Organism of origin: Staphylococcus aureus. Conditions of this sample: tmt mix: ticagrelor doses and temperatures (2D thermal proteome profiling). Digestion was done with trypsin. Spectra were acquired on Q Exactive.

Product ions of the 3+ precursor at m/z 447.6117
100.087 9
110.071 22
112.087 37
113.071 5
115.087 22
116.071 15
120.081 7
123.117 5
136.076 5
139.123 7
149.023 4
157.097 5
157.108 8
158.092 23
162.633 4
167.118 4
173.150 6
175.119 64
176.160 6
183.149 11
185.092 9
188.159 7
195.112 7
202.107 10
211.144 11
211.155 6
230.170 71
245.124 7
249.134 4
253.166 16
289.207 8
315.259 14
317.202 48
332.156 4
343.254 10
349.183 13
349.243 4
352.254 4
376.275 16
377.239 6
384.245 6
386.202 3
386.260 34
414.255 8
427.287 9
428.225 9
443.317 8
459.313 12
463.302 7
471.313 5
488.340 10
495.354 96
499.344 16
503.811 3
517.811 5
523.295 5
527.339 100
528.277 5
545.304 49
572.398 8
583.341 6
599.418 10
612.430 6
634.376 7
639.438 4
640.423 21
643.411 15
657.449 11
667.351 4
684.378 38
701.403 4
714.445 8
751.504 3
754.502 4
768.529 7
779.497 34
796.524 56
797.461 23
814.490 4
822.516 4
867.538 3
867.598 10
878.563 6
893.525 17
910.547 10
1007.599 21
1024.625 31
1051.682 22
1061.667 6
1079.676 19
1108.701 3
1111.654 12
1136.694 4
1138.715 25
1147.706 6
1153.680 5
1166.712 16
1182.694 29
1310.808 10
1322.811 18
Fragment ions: 175.119 -> y1 +R; 349.183 -> y3 +SS; 545.304 -> y5 +VP; 701.403 -> y6 +R; 814.490 -> y7 +I; 1024.625 -> y9 +PL; 317.202 -> b1 +[TMT6plex]-S; 414.255 -> b2 +P; 527.339 -> b3 +L; 640.423 -> b4 +I; 796.524 -> b5 +R; 1079.676 -> b8 +VPS; 1166.712 -> b9 +S; 157.108 -> y1-H2O; 158.092 -> y1-NH3; 245.124 -> y2-NH3; 332.156 -> y3-NH3; 428.225 -> y4-H2O; 528.277 -> y5-NH3; 684.378 -> y6-NH3; 797.461 -> y7-NH3; 910.547 -> y8-NH3; 1007.599 -> y9-NH3; 503.811 -> y9-H2O 2+; 779.497 -> b5-NH3; 878.563 -> b6-NH3; 1061.667 -> b8-H2O; 289.207 -> a1; 386.260 -> a2; 499.344 -> a3; 612.430 -> a4; 768.529 -> a5; 1051.682 -> a8; 1138.715 -> a9; 157.097 -> int. PS-CO; 183.149 -> int. PL-CO; 185.092 -> int. PS; 211.144 -> int. PL; 112.087 -> R-NH3 immonium; 230.170 -> tag ion
Candidate sequences:
#1 [TMT6plex]-SPLIRVPSSR (99%)
Elemental formula: C56[13C]4H106N17[15N]O16; Calculated monoisotopic mass: 1339.8139 Da; Precursor error: -0.4 ppm; Matched intensity: 60%; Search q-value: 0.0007; Observed mass: 1339.813 Da; Residues the ladder does not order: V6-P7